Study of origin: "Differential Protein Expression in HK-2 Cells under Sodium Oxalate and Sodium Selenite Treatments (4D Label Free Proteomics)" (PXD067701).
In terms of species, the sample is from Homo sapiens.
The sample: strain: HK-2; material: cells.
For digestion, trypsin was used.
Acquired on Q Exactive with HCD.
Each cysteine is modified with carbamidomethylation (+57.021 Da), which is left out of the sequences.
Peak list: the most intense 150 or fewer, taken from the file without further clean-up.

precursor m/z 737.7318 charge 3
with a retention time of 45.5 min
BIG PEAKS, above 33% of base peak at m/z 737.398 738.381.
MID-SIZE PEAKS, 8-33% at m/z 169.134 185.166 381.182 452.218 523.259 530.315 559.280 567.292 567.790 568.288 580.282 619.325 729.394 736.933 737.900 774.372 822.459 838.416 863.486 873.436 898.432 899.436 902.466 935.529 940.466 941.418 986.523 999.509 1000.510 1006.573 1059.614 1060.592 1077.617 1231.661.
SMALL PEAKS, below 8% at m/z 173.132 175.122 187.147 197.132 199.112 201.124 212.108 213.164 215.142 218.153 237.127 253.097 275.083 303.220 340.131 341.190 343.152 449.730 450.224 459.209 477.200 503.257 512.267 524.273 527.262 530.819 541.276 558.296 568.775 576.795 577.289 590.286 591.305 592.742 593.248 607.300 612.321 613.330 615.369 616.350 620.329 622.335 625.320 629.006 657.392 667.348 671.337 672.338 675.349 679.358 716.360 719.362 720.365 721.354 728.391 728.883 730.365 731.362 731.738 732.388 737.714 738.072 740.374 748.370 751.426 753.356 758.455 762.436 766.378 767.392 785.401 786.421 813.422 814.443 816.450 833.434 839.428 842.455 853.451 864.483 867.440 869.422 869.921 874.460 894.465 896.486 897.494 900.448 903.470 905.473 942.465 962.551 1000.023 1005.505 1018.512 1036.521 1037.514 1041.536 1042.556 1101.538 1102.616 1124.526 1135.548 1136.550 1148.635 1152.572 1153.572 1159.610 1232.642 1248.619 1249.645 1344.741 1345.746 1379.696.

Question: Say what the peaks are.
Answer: 218.153 [y2] | 615.369 [y5] | 762.436 [y6] | 863.486 [y7] | 962.551 [y8] | 1059.614 [y9] | 530.315 [y9++] | 816.450 [y14++] | 1000.023 [y17++] | 213.164 [b2] | 580.282 [b5] | 679.358 [b6] | 766.378 [b7] | 894.465 [b8] | 512.267 [b9++] | 1152.572 [b10] | 576.795 [b10++] | 1249.645 [b11] | 625.320 [b11++] | 867.440 [b15++] | 201.124 [y2-NH3] | 748.370 [b7-H2O] | 1005.505 [b9-H2O] | 503.257 [b9-H2O++] | 1135.548 [b10-NH3] | 716.360 [b13-H2O++] | 185.166 [a2] | 731.738 [prec-H2O+++] | 530.819 [y9++ isotope] | 864.483 [y7 isotope] | 1136.550 [b10-NH3 isotope] | 1153.572 [b10 isotope]

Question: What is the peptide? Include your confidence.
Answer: VLDHDVSKEEPVTFHFLAK (prob. 99%)

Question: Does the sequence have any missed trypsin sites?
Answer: Missed cleavage count: 1; located after K8.

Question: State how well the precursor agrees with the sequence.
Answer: m/z (calc) = 737.7197; error = +16.4 ppm.